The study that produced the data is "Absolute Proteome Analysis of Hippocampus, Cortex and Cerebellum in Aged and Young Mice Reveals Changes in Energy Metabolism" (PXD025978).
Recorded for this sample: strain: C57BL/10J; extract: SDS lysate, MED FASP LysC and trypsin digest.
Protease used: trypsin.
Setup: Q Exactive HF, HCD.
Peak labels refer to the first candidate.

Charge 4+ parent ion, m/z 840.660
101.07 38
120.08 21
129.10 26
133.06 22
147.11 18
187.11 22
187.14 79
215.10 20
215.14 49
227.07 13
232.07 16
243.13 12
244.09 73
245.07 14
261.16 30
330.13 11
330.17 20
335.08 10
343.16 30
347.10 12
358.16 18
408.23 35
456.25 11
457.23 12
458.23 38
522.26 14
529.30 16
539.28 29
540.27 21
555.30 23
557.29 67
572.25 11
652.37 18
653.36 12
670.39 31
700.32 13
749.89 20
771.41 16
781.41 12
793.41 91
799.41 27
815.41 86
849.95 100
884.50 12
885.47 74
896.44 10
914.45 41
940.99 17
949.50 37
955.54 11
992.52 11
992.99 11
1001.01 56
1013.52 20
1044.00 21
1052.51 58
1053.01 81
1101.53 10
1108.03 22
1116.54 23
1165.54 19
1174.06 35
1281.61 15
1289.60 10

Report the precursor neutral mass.
3358.611 Da; that is (m/z − 1.00728) times 4.

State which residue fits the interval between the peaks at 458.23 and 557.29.
Gap: 99.06 | Match: valine (V) | Residue mass: 99.07

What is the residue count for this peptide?
29 amino acid residues.

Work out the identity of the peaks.
* 147.11 = y1 +K
* 261.16 = y2 +N
* 408.23 = y3 +F
* 555.30 = y4 +F
* 815.41 = y6 +PY
* 1101.53 = y9 +GTQ
* 749.89 = y12(2+) +QRL
* 793.41 = y13(2+) +S
* 849.95 = y14(2+) +L
* 885.47 = y15(2+) +A
* 949.50 = y16(2+) +Q
* 1001.01 = y17(2+) +C
* 1052.51 = y18(2+) +C
* 1116.54 = y19(2+) +Q
* 1174.06 = y20(2+) +D
* 215.14 = b2 +TL
* 330.17 = b3 +D
* 458.23 = b4 +Q
* 557.29 = b5 +V
* 670.39 = b6 +L
* 799.41 = b7 +E
* 914.45 = b8 +D
* 1013.52 = b9 +V
* 129.10 = y1-H2O
* 940.99 = y16-NH3(2+)
* 1044.00 = y18-NH3(2+)
* 1108.03 = y19-NH3(2+)
* 1165.54 = y20-NH3(2+)
* 539.28 = b5-H2O
* 540.27 = b5-NH3
* 652.37 = b6-H2O
* 653.36 = b6-NH3
* 781.41 = b7-H2O
* 896.44 = b8-H2O
* 187.14 = a2
* 529.30 = a5
* 187.11 = int DV-CO
* 215.10 = int DV
* 232.07 = int QC
* 243.13 = int LE
* 244.09 = int DQ
* 330.13 = int DVD
* 335.08 = int QCC
* 343.16 = int DQV
* 347.10 = int DQC
* 358.16 = int LED
* 456.25 = int LDQV
* 457.23 = int VLED
* 572.25 = int YFFN
* 101.07 = imm(Q)
* 120.08 = imm(F)
* 1053.01 = y18(2+) iso1

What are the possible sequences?
TLDQVLEDVDQCCQALSQRLGTQPYFFNK (confidence 99%)

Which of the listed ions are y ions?
y1, y2, y3, y4, y6, y9, y12, y13, y14, y15, y16, y17, y18, y19 and y20.

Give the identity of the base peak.
Peak m/z 849.95 -> y14(2+): the last 14 residues (LSQRLGTQPYFFNK), charge 2+.

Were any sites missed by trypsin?
The peptide has 1, after R19.

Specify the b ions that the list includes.
b2, b3, b4, b5, b6, b7, b8 and b9.